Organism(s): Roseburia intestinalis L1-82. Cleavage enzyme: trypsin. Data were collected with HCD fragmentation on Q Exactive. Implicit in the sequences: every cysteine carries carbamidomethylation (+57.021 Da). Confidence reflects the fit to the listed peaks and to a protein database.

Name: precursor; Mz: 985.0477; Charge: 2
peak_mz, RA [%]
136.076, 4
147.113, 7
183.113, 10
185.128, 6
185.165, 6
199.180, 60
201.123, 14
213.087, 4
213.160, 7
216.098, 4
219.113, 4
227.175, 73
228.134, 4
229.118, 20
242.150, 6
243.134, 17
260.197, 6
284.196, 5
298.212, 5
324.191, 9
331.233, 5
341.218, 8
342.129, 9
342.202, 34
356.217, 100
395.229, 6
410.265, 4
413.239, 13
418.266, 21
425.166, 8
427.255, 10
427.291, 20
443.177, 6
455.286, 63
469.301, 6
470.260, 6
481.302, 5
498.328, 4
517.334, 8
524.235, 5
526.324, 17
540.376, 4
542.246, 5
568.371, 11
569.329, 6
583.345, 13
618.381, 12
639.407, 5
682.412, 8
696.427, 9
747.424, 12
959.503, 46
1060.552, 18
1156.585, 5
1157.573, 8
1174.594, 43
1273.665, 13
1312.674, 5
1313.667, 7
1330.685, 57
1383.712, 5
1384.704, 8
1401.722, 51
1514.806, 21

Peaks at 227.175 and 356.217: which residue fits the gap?
A residue mass of 129.043, that of glutamate (E), matches the observed gap of 129.042.

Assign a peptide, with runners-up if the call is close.
LIEVIAGVNTPDETVSAIK [0.99]

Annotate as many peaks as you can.
147.113 = y1, 183.113 = internal-TV-18, 185.128 = internal-IA, 185.165 = internal-VI-28, 199.180 = a2, 201.123 = internal-TV, 213.087 = internal-PD, 213.160 = internal-VI, 216.098 = internal-NT, 227.175 = b2, 228.134 = internal-AGV, 229.118 = internal-EV, 242.150 = internal-IAG, 243.134 = internal-IE, 260.197 = y2, 284.196 = internal-VIA, 324.191 = internal-IEV-18, 331.233 = y3, 341.218 = internal-VIAG, 342.129 = internal-PDE, 342.202 = internal-IEV, 356.217 = b3, 413.239 = internal-EVIA, 418.266 = y4, 427.291 = a4, 443.177 = internal-TPDE, 455.286 = b4, 517.334 = y5, 540.376 = a5, 542.246 = internal-PDETV, 568.371 = b5, 618.381 = y6, 639.407 = b6, 696.427 = b7, 747.424 = y7, 959.503 = y9, 1060.552 = y10, 1156.585 = y11-18, 1157.573 = y11-17, 1174.594 = y11, 1273.665 = y12, 1312.674 = y13-18, 1313.667 = y13-17, 1330.685 = y13, 1383.712 = y14-18, 1384.704 = y14-17, 1401.722 = y14, 1514.806 = y15

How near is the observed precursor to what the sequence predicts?
A theoretical m/z of 985.0462 puts the error at +1.5 ppm.

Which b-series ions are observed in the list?
b2, b3, b4, b5, b6 and b7.

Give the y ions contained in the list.
y1, y2, y3, y4, y5, y6, y7, y9, y10, y11, y12, y13, y14 and y15.